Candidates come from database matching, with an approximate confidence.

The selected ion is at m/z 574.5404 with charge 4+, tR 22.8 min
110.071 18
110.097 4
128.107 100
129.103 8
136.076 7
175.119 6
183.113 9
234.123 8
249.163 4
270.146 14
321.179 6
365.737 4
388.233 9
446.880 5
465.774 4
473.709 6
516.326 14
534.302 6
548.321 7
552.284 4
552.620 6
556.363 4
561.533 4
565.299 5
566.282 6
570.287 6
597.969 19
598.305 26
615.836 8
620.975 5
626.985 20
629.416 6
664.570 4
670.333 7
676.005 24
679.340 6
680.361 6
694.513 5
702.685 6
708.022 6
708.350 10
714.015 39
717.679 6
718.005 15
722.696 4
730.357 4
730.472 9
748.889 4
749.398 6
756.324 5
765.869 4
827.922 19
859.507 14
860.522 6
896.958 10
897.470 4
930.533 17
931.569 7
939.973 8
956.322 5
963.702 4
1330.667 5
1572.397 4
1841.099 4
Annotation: 110.071: immonium H | 128.107: a1 | 136.076: immonium Y | 175.119: y1 | 270.146: b2 | 365.737: y6^2+ | 388.233: y3 | 465.774: y8^2+ | 516.326: y4 | 534.302: y9^2+ | 552.284: y14^3+ | 552.620: y14^3+ iso1 | 570.287: p-17^4+ | 597.969: y15^3+ | 598.305: y15^3+ iso1 | 615.836: y10^2+ | 626.985: y16^3+ | 629.416: y5 | 676.005: y17^3+ | 680.361: y11^2+ | 714.015: y18^3+ | 748.889: y12^2+ | 827.922: y14^2+ | 859.507: y7 | 930.533: y8 | 939.973: y16^2+
Candidates:
1. [Acetyl]-LNFSHGTHEYHAETIKNVR | 99%
Modifications: acetylation on the N-terminus; Theoretical neutral mass: 2294.1192 Da; Order not fixed by the main ion series: G6-T7, N17-V18

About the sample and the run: Sample from Homo sapiens. Enzyme used for proteolysis: trypsin. The data were collected using HCD fragmentation.